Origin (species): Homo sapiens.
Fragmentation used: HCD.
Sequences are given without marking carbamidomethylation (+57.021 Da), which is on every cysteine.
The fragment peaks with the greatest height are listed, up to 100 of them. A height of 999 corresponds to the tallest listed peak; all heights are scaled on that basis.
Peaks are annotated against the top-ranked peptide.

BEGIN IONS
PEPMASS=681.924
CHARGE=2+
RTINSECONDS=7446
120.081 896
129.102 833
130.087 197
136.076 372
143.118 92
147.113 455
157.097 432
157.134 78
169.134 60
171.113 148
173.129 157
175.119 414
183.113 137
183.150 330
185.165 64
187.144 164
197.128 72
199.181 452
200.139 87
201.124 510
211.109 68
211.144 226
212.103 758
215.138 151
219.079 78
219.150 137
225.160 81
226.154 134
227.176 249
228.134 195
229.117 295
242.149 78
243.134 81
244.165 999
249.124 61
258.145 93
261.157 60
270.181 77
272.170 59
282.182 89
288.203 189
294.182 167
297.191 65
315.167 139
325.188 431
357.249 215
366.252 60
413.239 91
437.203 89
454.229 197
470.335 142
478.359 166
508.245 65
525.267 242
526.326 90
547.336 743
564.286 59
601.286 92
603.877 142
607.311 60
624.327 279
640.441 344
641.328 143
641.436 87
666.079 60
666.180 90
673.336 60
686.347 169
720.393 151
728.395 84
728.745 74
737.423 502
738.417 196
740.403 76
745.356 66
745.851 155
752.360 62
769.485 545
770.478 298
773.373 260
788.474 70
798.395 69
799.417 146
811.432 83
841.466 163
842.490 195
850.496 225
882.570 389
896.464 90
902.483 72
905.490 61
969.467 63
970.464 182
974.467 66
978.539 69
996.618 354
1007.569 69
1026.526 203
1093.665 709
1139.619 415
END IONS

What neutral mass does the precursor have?
Applying (m/z − 1.00728) × 2 yields 1361.833 Da.

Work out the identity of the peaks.
y1 at 147.113 | y2 at 244.165 | y3 at 357.249 | y4 at 470.335 | y6 at 640.441 | y7 at 769.485 | y8 at 882.570 | y9 at 996.618 | y10 at 1093.665 | y10++ at 547.336 | y11++ at 603.877 | b2 at 157.097 | b3 at 270.181 | y1-NH3 at 130.087 | y2-H2O at 226.154 | a2 at 129.102 | internal LPN at 325.188 | internal IQ(deam)AV at 413.239 | internal PNIQ(deam) at 454.229 | internal PNIQ(deam)A at 525.267

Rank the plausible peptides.
GVLPNIQ(deam)AVLLPK (prob. 0.99)

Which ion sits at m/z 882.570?
The identity of the m/z 882.570 peak is y8: the last 8 residues (IQAVLLPK), charge 1+.

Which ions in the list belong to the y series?
y1, y2, y3, y4, y6, y7, y8, y9, y10 and y11.

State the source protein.
Histone H2A type 1-A (H2AC1, Q96QV6), residues 107 to 119; it is shared, with other genes numbering 12.

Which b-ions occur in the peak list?
b2 and b3.